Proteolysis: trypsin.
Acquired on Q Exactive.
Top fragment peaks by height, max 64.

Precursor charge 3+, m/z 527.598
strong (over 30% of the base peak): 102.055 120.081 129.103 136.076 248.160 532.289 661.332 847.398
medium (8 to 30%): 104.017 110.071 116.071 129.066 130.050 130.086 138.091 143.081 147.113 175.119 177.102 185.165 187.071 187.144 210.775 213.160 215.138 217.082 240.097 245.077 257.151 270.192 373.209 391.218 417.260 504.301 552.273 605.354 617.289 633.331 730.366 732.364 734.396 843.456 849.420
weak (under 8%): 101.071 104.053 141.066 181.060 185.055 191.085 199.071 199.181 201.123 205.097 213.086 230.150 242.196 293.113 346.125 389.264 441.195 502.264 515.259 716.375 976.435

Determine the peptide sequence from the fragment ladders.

Precursor: m/z 527.598; charge: 3+; neutral mass: 1579.772 Da.

y ions, from the C-terminus, starting at water plus a proton (19.018):
y1 147.113: +128.095 = K
y2 248.160: +101.047 = T
y3 391.218: +143.058 = E(+14.02)
y4 504.301: +113.083 = L/I
y5 605.354: +101.053 = T
y6 734.396: +129.042 = E
y7 849.420: +115.024 = D
Step from the last y ion to MH+: 731.36 = unidentified residues

Reading from the N-terminal end, the b series starts at a proton (1.007):
b2 270.192: +269.185 = a mass that would fit L/I + R
b3 417.260: +147.068 = F
b4 532.289: +115.029 = D
b5 661.332: +129.043 = E
b6 732.364: +71.032 = A
b7 847.398: +115.034 = D
b8 976.435: +129.037 = E

Partial sequence: [269.185]FDEADETLE[Methyl]TK. L is written for L/I.

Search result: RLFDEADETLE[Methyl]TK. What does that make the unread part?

RL accounts for the 269.185 gap (calc. 269.185).
The peptide's calculated mass is 1579.773 Da.

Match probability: 0.90
What each peak is:
b4	532.289
b5	661.332
immonium E	102.055
y2	248.160
immonium F	120.081
b7	847.398
y1-H2O	129.103
y7	849.420
y1	147.113
y5	605.354
y3-H2O	373.209
y4	504.301
y3	391.218
y2-NH3^2+	116.071
internal DE	245.077
a5	633.331
b3	417.260
b2	270.192
y1-NH3	130.086
b6	732.364
internal TL-CO	187.144
y6	734.396
internal AD	187.071
internal DE-CO	217.082
internal LE[Methyl]	257.151
internal TL	215.138
y2-H2O	230.150
b4-NH3	515.259
b8	976.435
y6-H2O	716.375
a3	389.264
internal DET	346.125
a2	242.196